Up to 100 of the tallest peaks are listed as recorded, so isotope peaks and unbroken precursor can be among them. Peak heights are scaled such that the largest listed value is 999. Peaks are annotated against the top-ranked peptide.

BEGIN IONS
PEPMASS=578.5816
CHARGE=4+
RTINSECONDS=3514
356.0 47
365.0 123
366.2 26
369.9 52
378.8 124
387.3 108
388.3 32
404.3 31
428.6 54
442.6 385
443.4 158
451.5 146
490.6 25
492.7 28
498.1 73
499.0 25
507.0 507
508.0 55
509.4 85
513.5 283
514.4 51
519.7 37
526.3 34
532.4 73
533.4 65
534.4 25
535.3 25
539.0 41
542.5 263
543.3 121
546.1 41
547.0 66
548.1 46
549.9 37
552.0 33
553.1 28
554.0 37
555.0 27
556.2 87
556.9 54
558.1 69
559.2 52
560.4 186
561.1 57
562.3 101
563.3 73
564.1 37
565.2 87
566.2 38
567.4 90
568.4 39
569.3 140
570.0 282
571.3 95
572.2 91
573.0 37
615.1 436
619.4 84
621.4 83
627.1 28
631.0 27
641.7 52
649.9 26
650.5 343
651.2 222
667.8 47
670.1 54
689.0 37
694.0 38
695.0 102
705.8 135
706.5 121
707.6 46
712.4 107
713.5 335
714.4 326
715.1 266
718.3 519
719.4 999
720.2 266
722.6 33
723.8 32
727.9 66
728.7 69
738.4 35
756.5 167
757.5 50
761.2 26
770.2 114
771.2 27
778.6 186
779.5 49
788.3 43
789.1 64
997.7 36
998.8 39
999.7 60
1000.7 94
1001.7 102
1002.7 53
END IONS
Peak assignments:
ion	m/z
y(1) +K(tmtpro)	451.5
y(4) 2+ +EEK(tmtpro)	571.3
y(5) 2+ +S	615.1
y(8) 2+ +QQA	778.6
y(9) 3+ +H	565.2
b(1) +(tmtpro)-V	404.3
b(2) +Q	532.4
b(3) +S	619.4
b(4) +H	756.5
b(4) 2+	378.8
b(6) 2+ +QQ	507.0
b(7) 2+ +A	542.5
b(5) 2+ or y(2) 2+	442.6
y(6) 2+ or b(9) 2+	650.5
b(4) isotope	757.5
Top hit: (tmtpro)-VQSHQQASEEK(tmtpro)K(tmtpro)
Posterior probability: 0.99
Formula: C81[13C]21H170N22[15N]6O31 | Precursor error: -6.1 ppm | Share of listed intensity explained: 27% | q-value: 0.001 | From protein: Mitotic checkpoint serine/threonine-protein kinase BUB1 beta (BUB1B, O60566) | Location: 382-393 | Species: Homo sapiens | Precursor neutral mass: 2310.297 Da | Order taken from the database: E9-K11

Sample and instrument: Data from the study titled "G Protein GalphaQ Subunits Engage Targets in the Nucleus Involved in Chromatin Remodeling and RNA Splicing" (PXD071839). Material from Homo sapiens was analysed. Conditions of this sample: strain: HEK293A; material: cells; extract: streptavidin pulldown of biotinylated proteins; multiplexed conditions: Galphaq(Q209L)-TurboID, Galphaq(wild type)-TurboID, TurboID-CaaX control. Proteolysis was carried out with trypsin. Instrument: Orbitrap Fusion, CID. Expect fragment mass errors of up to 0.5 m/z.